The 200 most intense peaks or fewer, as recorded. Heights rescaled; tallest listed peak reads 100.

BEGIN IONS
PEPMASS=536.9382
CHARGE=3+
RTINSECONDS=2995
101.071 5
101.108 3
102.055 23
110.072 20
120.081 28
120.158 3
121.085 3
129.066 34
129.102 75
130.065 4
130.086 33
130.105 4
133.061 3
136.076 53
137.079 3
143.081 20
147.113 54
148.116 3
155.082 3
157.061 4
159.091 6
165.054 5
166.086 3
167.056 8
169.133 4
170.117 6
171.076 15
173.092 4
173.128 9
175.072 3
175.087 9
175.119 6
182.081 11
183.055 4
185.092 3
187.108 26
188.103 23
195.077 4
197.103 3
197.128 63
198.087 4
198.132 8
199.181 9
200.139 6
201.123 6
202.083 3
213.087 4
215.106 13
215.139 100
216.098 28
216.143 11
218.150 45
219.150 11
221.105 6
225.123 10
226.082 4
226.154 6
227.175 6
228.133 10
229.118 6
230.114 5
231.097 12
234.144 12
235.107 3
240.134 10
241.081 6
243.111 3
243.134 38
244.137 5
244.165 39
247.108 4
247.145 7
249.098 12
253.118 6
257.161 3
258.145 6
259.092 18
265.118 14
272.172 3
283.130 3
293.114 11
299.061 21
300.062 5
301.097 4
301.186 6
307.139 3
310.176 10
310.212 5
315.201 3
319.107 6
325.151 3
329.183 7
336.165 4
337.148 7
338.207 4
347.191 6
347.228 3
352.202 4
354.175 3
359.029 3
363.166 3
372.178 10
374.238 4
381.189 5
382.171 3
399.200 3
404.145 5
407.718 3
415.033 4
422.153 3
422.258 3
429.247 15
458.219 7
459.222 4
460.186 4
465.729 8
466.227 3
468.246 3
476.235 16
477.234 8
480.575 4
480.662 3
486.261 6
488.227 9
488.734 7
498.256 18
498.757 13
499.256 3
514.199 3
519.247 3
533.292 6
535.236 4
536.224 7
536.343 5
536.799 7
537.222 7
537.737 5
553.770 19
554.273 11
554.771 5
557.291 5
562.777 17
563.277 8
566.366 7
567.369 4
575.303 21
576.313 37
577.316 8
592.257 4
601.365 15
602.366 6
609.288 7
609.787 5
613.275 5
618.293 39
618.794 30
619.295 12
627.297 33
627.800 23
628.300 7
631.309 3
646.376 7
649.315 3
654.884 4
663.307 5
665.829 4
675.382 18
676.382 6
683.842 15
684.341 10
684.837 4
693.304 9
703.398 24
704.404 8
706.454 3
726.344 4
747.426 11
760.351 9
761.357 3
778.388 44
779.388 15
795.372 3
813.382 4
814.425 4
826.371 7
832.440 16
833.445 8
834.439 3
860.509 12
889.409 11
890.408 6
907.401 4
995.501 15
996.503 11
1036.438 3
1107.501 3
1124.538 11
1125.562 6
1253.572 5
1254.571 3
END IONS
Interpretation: EIIEEYEKVEEAK
Conf.: 99%
Mods: none | Chemical formula: C71H113N15O27 | Theoretical neutral mass: 1607.7930 Da | Bonds covered: 11 of 12 | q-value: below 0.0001 | Protein match: Pre-mRNA-splicing factor Slu7 (Slu7, Q9VAQ7) | Position in protein: 178-190 | Organism: Drosophila melanogaster | Stretches of unproven order: E1-I2
Peaks accounted for:
* 101.108 = imm K
* 102.055 = a1
* 129.102 = y1-H2O
* 130.086 = y1-NH3
* 130.105 = y1-H2O iso1
* 136.076 = imm Y
* 137.079 = imm Y iso1
* 147.113 = y1
* 148.116 = y1 iso1
* 200.139 = y2-H2O
* 201.123 = y2-NH3
* 215.139 = a2
* 216.143 = a2 iso1
* 218.150 = y2
* 225.123 = b2-H2O
* 243.134 = b2
* 244.137 = b2 iso1
* 329.183 = y3-H2O
* 338.207 = b3-H2O
* 347.191 = y3
* 352.202 = y6 2+
* 372.178 = IEE internal
* 404.145 = EEY-H2O internal
* 407.718 = y7-H2O 2+
* 422.153 = EEY internal
* 458.219 = y4-H2O
* 459.222 = y4-H2O iso1
* 476.235 = y4
* 477.234 = y4 iso1
* 498.256 = y8 2+
* 498.757 = y8 2+ iso1
* 499.256 = y8 2+ iso2
* 535.236 = IEEY internal
* 553.770 = y9-H2O 2+
* 554.273 = y9-H2O 2+ iso1
* 554.771 = y9-H2O 2+ iso2
* 557.291 = y5-H2O
* 562.777 = y9 2+
* 563.277 = y9 2+ iso1
* 575.303 = y5
* 618.293 = y10-H2O 2+
* 618.794 = y10-H2O 2+ iso1
* 619.295 = y10-H2O 2+ iso2
* 627.297 = y10 2+
* 627.800 = y10 2+ iso1
* 628.300 = y10 2+ iso2
* 683.842 = y11 2+
* 684.341 = y11 2+ iso1
* 684.837 = y11 2+ iso2
* 703.398 = y6
* 704.404 = y6 iso1
* 814.425 = y7-H2O
* 832.440 = y7
* 833.445 = y7 iso1
* 995.501 = y8
* 996.503 = y8 iso1
* 1124.538 = y9

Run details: Origin (species): Drosophila melanogaster. Proteins were proteolysed with trypsin. Acquisition: HCD on Q Exactive.